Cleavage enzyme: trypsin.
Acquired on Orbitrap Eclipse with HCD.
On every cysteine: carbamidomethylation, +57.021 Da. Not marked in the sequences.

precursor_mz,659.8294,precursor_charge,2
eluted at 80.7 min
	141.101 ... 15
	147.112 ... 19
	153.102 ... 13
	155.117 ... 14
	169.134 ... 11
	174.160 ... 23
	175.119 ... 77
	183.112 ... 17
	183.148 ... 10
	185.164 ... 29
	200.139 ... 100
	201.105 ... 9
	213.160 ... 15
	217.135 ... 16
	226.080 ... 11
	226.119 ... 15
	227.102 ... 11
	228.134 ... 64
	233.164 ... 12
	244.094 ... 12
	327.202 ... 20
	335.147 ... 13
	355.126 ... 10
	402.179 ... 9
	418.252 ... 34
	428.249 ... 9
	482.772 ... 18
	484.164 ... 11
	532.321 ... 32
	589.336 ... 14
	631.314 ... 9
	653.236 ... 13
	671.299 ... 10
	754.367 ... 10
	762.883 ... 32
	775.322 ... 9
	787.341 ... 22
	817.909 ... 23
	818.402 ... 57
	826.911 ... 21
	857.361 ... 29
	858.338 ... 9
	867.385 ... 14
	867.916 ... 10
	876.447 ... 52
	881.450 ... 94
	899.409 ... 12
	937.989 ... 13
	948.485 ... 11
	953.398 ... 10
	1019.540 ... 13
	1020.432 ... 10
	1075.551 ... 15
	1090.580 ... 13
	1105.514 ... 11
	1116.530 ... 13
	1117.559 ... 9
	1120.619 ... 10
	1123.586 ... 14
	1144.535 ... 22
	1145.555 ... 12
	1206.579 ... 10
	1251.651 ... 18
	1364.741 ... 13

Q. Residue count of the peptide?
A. Length: 10 residues.

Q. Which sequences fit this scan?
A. (pyro)-QNEEFRPFIR
Conf.: very high

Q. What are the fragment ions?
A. 175.119: y1+; 418.252: y6++; 532.321: y4+; 1144.535: b9+; 787.341: b6+; 482.772: y7++; 1075.551: y8-H2O+; 226.080: b2+; 484.164: b4+; 355.126: b3+

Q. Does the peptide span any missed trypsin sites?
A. None were missed.

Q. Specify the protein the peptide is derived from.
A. Protein RER1 (Rer1, G3I1X5), residues 105 to 114.

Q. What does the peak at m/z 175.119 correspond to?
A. m/z 175.119 is due to y1+, that is, the last residue (R), charge 1+.